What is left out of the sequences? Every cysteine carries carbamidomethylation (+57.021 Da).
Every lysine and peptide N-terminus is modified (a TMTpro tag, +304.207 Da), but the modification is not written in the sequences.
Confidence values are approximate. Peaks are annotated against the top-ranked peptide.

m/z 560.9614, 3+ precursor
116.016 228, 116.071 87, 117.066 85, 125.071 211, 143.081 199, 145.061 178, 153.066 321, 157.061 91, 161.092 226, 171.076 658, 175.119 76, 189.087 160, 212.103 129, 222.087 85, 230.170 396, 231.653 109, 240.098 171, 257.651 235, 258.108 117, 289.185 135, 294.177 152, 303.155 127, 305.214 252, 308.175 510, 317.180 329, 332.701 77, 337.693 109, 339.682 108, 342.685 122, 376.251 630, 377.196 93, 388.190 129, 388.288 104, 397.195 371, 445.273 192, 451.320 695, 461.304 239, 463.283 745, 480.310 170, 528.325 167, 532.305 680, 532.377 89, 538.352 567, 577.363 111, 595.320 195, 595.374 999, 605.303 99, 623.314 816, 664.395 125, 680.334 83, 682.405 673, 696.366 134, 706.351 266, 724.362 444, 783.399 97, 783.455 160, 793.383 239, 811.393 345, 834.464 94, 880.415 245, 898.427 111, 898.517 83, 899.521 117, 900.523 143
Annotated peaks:
117.07	internal-SG-28
145.06	internal-SG
161.09	internal-TS-28
171.08	internal-TS-18
189.09	internal-TS
289.19	y3-18(2+)
305.21	cleaved tag
332.70	y4-18(2+)
376.25	b1
445.27	b2-18
451.32	y1
463.28	b2
538.35	y2
577.36	y3-18
595.32	a3
595.37	y3
605.30	b3-18
623.31	b3
664.40	y4-18
682.41	y4
696.37	a4
706.35	b4-18
724.36	b4
783.40	a5
783.46	y5
793.38	b5-18
811.39	b5
880.42	b6-18
898.43	b6
First choice: ASCTSSTSGSK (99%)
Calculated mass: 1679.8645 Da
Precursor mass error: -1.3 ppm
Share of listed intensity explained: 60%
Protein match: Glycogen [starch] synthase, muscle (GYS1, P13807)
Species: Homo sapiens
Precursor neutral mass: 1679.862 Da
Residues the ladder does not order: none

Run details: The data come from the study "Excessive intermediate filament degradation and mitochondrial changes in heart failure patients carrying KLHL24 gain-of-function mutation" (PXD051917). The sample comes from Homo sapiens. The sample was digested using trypsin. Mass spectrometer: Orbitrap Exploris 480. Fragmentation method: HCD.